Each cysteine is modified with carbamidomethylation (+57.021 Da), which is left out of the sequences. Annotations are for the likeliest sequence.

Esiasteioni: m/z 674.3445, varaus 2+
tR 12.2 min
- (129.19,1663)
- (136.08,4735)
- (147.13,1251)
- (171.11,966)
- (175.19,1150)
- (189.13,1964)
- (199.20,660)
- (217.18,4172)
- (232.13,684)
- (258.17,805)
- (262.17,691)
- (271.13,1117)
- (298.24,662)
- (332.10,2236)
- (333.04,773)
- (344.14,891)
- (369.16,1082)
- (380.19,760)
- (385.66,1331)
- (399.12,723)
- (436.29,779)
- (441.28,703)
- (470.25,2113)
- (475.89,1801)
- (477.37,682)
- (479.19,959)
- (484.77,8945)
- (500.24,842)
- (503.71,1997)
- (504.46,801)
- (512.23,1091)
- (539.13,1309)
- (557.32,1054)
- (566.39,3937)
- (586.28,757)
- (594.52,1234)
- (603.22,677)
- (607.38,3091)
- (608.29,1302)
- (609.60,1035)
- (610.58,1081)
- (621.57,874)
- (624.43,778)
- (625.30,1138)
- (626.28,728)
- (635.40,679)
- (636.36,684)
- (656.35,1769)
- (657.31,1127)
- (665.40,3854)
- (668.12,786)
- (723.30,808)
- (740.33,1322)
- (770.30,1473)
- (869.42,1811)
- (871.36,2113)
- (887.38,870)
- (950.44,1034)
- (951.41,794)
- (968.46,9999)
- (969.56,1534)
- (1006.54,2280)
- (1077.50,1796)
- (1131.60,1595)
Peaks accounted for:
- y1, 175.19
- y2, 262.17
- y3, 399.12
- y4, 512.23
- y5, 625.30
- y6, 740.33
- y7, 869.42
- y8, 1006.54
- y8(2+), 503.71
- y9, 1077.50
- y10(2+), 603.22
- b3, 271.13
- b5, 479.19
- b7, 723.30
- y5-H2O, 607.38
- parent-H2O(2+), 665.40
Top candidate: AAQAHEDIIHSR (99%)
Elemental formula: C56H90N20O19
Calculated mass: 1346.6691 Da
Precursor error: +4.0 ppm
Matched intensity: 23%
Backbone bonds with an ion: 10 of 11
Protein match: Quinone oxidoreductase (CRYZ, Q0MVN8)
Taxon: Sus scrofa

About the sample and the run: Species sampled: Sus scrofa domesticus. The sample: strain: Duroc; material: seminal plasma extracellular vesicles; method: nano-LC C18, Orbitrap Fusion Lumos, positive mode, data-dependent acquisition. The sample was digested using trypsin. The technique used to fragment the peptides was HCD. The fragment scans are low resolution (about ±0.5 m/z).